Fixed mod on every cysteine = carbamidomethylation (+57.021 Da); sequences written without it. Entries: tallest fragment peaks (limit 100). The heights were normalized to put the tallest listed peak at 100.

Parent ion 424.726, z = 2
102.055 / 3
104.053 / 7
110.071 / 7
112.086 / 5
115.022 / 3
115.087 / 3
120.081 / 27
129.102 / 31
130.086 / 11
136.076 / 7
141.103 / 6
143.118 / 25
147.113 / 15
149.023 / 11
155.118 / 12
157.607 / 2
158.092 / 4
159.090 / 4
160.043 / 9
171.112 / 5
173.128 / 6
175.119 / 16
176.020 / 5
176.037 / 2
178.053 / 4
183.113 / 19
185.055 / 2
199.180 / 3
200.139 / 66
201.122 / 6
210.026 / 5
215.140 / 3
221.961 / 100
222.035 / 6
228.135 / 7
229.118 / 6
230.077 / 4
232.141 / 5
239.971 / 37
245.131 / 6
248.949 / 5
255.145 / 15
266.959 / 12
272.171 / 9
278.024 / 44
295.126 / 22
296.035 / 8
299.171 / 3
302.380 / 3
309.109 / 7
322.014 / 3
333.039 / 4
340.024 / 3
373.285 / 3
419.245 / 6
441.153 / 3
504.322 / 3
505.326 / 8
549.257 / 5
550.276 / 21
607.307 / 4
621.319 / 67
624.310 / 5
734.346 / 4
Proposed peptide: NIAMFPR
Chance of being right: 95%
Chemical formula: C38H61N11O9S
Bond coverage: 5 of 6
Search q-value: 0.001
Neutral mass: 847.437 Da
Peak assignments:
imm. M 104.053
imm. R-17 112.086
imm. F 120.081
y1-17 158.092
y1 175.119
a2 200.139
b2 228.135
y2-17 255.145
y2 272.171
b3 299.171
y3 419.245
y4 550.276
y5 621.319

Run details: Protein cleavage by trypsin. Instrument of acquisition: Orbitrap Fusion. Fragment peaks have been charge-reduced to 1+ wherever their charge could be determined.